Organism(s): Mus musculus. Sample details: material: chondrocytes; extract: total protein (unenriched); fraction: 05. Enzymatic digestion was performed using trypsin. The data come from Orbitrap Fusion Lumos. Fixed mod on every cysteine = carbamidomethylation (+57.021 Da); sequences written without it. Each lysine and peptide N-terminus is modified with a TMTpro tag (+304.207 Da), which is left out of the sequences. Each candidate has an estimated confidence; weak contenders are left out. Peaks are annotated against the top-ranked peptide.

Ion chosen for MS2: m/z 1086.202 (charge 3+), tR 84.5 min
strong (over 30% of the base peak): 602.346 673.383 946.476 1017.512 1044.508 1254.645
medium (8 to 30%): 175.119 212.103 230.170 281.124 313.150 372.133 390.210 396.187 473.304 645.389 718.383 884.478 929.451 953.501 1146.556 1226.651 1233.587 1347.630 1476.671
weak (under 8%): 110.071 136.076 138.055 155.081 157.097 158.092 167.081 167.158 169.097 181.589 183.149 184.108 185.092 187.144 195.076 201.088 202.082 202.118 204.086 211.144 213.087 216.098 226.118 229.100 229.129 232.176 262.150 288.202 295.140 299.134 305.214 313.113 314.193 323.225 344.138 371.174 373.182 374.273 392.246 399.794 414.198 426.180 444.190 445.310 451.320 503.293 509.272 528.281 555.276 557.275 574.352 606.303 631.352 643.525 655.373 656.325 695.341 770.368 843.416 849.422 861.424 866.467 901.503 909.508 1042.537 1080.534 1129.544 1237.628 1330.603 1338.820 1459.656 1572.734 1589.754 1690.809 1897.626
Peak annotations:
175.119: y1 +R
262.150: y2 +S
390.210: y3 +Q
503.293: y4 +L
631.352: y5 +Q
718.383: y6 +S
849.422: y7 +M
946.476: y8 +P
1017.512: y9 +A
1146.556: y10 +E
1233.587: y11 +S
1347.630: y12 +N
1476.671: y13 +E
1589.754: y14 +L
1690.809: y15 +T
473.304: b2 +PA
602.346: b3 +E
673.383: b4 +A
884.478: b6 +PN
1044.508: b7 +C
1254.645: b9 +PL
158.092: y1-NH3
373.182: y3-NH3
929.451: y8-NH3
1330.603: y12-NH3
1459.656: y13-NH3
1572.734: y14-NH3
655.373: b4-H2O
866.467: b6-H2O
1237.628: b9-NH3
374.273: a1
445.310: a2
574.352: a3
645.389: a4
1226.651: a9
157.097: PS-CO internal
167.081: PS-H2O internal
169.097: AP internal
183.149: PL-CO internal
184.108: PN-CO internal
185.092: PS internal
201.088: AE internal
202.082: NS internal
211.144: PL internal
212.103: PN internal
216.098: SQ internal
229.100: PM internal
295.140: PSQ-H2O internal
313.150: PSQ internal
371.174: CPL internal
372.133: PNC internal
414.198: PSQT internal
444.190: PMSQ internal
557.275: PMSQL internal
656.325: PSQTLE internal
305.214: cleaved tag
Shortlist:
- PAEAPNCPLPSQTLENSEAPMSQLQSR (high, 99%)
Chemical formula: C130[13C]7H223N37[15N]2O48S2
Calculated monoisotopic mass: 3255.5825 Da
Intensity explained: 81%
Cleavages seen: 21 of 26
Protein: Septin-9 (Septin9, Q80UG5)
Organism: Mus musculus
Order not shown by the fragments: P1-A2, P5-N6, P8-L9, P10-Q12